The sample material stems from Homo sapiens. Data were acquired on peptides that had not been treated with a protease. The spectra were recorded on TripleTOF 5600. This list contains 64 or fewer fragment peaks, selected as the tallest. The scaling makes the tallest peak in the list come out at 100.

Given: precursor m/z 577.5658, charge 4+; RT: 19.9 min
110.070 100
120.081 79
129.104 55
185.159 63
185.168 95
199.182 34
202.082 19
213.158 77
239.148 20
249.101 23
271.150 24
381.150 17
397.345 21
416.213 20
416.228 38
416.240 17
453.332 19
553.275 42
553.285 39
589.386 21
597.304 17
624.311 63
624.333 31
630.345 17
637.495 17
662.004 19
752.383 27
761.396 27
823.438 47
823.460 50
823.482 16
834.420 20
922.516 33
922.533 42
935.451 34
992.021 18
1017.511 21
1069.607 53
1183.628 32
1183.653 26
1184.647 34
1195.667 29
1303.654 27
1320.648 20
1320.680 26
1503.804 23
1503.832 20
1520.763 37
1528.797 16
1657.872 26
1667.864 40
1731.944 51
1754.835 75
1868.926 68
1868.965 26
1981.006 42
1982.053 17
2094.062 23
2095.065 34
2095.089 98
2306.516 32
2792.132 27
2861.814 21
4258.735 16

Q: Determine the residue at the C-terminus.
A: The residue is arginine (R).

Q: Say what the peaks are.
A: [(416.228, "y4"), (553.285, "y5 +H"), (624.311, "y6 +A"), (823.460, "y8 +AK"), (922.516, "y9 +V"), (1069.607, "y10 +F"), (1183.628, "y11 +N"), (1320.680, "y12 +H"), (1520.763, "y14 +AE"), (1667.864, "y15 +F"), (834.420, "y15++"), (1754.835, "y16 +S"), (1868.926, "y17 +N"), (1982.053, "y18 +I"), (2095.089, "y19 +I"), (213.158, "b2 +LV"), (1303.654, "y12-NH3"), (1503.804, "y14-NH3"), (752.383, "y14-NH3++"), (185.168, "a2"), (202.082, "internal-NS"), (381.150, "internal-EHN"), (110.070, "imm H"), (120.081, "imm F"), (1184.647, "y11 isotope")]

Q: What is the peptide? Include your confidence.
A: LVIINSFAEHNFVAKAHGSPR (confidence 0.99)

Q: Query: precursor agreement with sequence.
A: The calculated m/z is 577.5644, so the error is +2.5 ppm.

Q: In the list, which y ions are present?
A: y4, y5, y6, y8, y9, y10, y11, y12, y14, y15, y16, y17, y18 and y19.